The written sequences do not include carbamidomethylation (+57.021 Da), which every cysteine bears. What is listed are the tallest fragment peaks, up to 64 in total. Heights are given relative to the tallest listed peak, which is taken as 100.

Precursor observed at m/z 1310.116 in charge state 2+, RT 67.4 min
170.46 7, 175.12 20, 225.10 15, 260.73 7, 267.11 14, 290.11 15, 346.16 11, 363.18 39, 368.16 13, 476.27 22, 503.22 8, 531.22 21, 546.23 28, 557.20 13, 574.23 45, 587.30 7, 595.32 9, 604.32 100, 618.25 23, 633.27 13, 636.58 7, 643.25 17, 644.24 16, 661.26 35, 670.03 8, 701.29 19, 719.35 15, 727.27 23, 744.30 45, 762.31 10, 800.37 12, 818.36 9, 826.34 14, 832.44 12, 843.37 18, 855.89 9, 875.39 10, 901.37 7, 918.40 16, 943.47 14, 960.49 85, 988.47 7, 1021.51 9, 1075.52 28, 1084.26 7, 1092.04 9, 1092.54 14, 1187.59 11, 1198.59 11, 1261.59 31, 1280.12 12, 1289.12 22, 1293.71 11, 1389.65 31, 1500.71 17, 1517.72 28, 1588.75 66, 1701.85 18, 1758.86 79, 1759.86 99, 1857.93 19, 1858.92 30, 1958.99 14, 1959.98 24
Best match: (+43.01)-YTEHSTVGLAQQWDQLDQLGMR (99%)
Modifications: carbamylation on the N-terminus; Explained intensity: 79%; From protein: Spectrin alpha chain, non-erythrocytic 1 (SPTAN1, Q13813); Protein's organism: Homo sapiens; Order taken from the database: Y1-E3, G20-M21
Peak assignments:
170.46 7 (?), 175.12 20 (y_1), 225.10 15 (internal HS), 260.73 7 (?), 267.11 14 (internal EH), 290.11 15 (b_2-H2O), 346.16 11 (y_3-NH3), 363.18 39 (y_3), 368.16 13 (internal TEH), 476.27 22 (y_4), 503.22 8 (?), 531.22 21 (?), 546.23 28 (a_4), 557.20 13 (?), 574.23 45 (b_4), 587.30 7 (y_5-NH3), 595.32 9 (?), 604.32 100 (y_5), 618.25 23 (?), 633.27 13 (a_5), 636.58 7 (?), 643.25 17 (b_5-H2O), 644.24 16 (?), 661.26 35 (b_5), 670.03 8 (?), 701.29 19 (?), 719.35 15 (y_6), 727.27 23 (?), 744.30 45 (b_6-H2O), 762.31 10 (b_6), 800.37 12 (?), 818.36 9 (?), 826.34 14 (?), 832.44 12 (y_7), 843.37 18 (b_7-H2O), 855.89 9 (?), 875.39 10 (?), 901.37 7 (?), 918.40 16 (b_8), 943.47 14 (y_8-NH3), 960.49 85 (y_8), 988.47 7 (?), 1021.51 9 (?), 1075.52 28 (y_9), 1084.26 7 (?), 1092.04 9 (y_19++), 1092.54 14 (y_19++ isotope), 1187.59 11 (?), 1198.59 11 (y_21-NH3++), 1261.59 31 (y_10), 1280.12 12 (?), 1289.12 22 (?), 1293.71 11 (?), 1389.65 31 (y_11), 1500.71 17 (y_12-NH3), 1517.72 28 (y_12), 1588.75 66 (y_13), 1701.85 18 (y_14), 1758.86 79 (y_15), 1759.86 99 (y_15 isotope), 1857.93 19 (y_16), 1858.92 30 (y_16 isotope), 1958.99 14 (y_17), 1959.98 24 (y_17 isotope)

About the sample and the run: Species: Homo sapiens. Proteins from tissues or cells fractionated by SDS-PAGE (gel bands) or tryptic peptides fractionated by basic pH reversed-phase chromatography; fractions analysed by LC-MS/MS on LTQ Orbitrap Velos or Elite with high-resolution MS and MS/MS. The sample: clinical group: histologically normal; time: adult; material: CD4+ T cells; extract: basic reversed-phase peptide fractionation; method: basic reversed-phase fractionation, LTQ Orbitrap Elite; fraction: 23. Proteins were cut into peptides with trypsin. The fragmentation method was HCD.